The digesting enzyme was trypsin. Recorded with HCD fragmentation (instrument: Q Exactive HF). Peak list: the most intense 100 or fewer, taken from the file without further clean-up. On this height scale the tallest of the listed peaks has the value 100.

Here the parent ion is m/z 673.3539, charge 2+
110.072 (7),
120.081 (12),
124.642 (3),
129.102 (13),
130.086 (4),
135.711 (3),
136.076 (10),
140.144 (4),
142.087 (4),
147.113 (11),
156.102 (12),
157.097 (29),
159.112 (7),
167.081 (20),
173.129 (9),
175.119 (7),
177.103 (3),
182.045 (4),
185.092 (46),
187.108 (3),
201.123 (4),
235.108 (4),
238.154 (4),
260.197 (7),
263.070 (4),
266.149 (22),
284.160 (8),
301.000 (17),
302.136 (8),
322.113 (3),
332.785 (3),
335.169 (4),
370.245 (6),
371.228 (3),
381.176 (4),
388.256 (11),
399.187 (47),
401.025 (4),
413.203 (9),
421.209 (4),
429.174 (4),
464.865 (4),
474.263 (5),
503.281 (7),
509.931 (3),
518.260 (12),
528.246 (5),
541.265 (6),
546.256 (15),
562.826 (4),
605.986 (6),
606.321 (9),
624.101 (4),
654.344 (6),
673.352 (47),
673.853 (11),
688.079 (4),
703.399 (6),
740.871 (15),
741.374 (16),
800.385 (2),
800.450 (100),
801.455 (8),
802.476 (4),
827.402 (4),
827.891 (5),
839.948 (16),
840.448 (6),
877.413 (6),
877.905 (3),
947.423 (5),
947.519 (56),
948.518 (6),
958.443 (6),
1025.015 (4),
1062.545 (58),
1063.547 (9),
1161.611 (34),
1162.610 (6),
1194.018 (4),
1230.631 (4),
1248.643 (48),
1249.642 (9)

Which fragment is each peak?
y1 at 147.113, y2 at 260.197, y3 at 388.256, y4 at 503.281, y5 at 703.399, y6 at 800.450, y7 at 947.519, y7++ at 474.263, y8 at 1062.545, y9 at 1161.611, y10 at 1248.643, b2 at 185.092, b3 at 284.160, b4 at 399.187, b5 at 546.256, b8 at 958.443, y1-H2O at 129.102, y1-NH3 at 130.086, y3-H2O at 370.245, y3-NH3 at 371.228, y10-H2O at 1230.631, b2-H2O at 167.081, b3-H2O at 266.149, b4-H2O at 381.176, b5-H2O at 528.246, a2 at 157.097, a5 at 518.260, precursor++ at 673.352, int(SV-CO) at 159.112, int(SV) at 187.108, int(SVD) at 302.136, int(PK(lac)D) at 413.203, int(PK(lac)DQ) at 541.265, int(PK(lac)DQL) at 654.344, immonium F at 120.081, precursor++ 13C at 673.853, y6 13C at 801.455, y7 13C at 948.518, y8 13C at 1063.547, y9 13C at 1162.610, y10 13C at 1249.642

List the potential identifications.
PSVDFPK(lac)DQLK, fairly confident, 90%

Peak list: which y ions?
y1, y2, y3, y4, y5, y6, y7, y8, y9 and y10.

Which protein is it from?
Malate dehydrogenase (LOC113208789, A0A6J1STB9, Frankliniella occidentalis), residues 218 to 228.

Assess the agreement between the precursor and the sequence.
A theoretical m/z of 673.3535 puts the error at +0.5 ppm.